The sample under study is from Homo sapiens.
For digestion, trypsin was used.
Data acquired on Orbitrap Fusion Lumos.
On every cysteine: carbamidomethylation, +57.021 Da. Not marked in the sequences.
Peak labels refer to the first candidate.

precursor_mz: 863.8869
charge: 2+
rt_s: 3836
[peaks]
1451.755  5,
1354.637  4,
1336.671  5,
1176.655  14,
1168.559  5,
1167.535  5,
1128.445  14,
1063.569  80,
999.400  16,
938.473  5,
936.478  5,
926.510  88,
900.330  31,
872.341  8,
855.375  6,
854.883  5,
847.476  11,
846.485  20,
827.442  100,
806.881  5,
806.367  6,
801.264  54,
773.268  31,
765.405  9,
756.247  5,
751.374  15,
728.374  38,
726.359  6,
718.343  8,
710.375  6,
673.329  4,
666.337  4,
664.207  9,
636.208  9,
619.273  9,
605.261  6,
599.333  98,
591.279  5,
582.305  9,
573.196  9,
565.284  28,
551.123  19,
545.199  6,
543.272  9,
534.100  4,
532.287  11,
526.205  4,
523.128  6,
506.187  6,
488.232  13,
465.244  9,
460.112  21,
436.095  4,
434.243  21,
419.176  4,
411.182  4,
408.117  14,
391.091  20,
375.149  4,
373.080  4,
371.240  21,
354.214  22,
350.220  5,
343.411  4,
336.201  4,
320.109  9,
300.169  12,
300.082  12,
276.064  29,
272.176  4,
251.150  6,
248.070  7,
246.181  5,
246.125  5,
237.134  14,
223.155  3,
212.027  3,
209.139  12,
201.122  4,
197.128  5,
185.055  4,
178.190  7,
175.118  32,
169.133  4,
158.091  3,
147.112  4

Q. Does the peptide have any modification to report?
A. The answer is no.

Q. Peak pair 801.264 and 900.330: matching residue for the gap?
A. gap=99.066; residue=valine (V); residue mass=99.068

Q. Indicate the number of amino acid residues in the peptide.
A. Number of residues: 14.

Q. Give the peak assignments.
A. [(158.091, "y1-NH3"), (169.133, "internal PV-CO"), (175.118, "y1"), (197.128, "internal PV"), (209.139, "internal HV-CO"), (223.155, "internal LH-CO"), (237.134, "internal HV"), (248.070, "a2"), (251.150, "internal LH"), (276.064, "b2"), (336.201, "internal HVV"), (350.220, "internal LHV"), (354.214, "y3-NH3"), (371.240, "y3"), (373.080, "b3-H2O"), (391.091, "b3"), (411.182, "internal CLH"), (436.095, "internal CDC"), (465.244, "internal HVVE"), (523.128, "a4"), (526.205, "internal DCLH"), (532.287, "y9^2"), (551.123, "b4"), (582.305, "y5-NH3"), (599.333, "y5"), (636.208, "a5"), (664.207, "b5"), (726.359, "y12^2"), (728.374, "y6"), (773.268, "a6"), (801.264, "b6"), (806.367, "y13^2"), (827.442, "y7"), (854.883, "prec-H2O^2"), (855.375, "prec-NH3^2"), (872.341, "a7"), (900.330, "b7"), (926.510, "y8"), (999.400, "b8"), (1063.569, "y9"), (1128.445, "b9"), (1176.655, "y10")]

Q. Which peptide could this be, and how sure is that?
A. DCDCLHVVEPMPVR
P(correct): 99%

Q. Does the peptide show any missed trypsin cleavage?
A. Count: 0.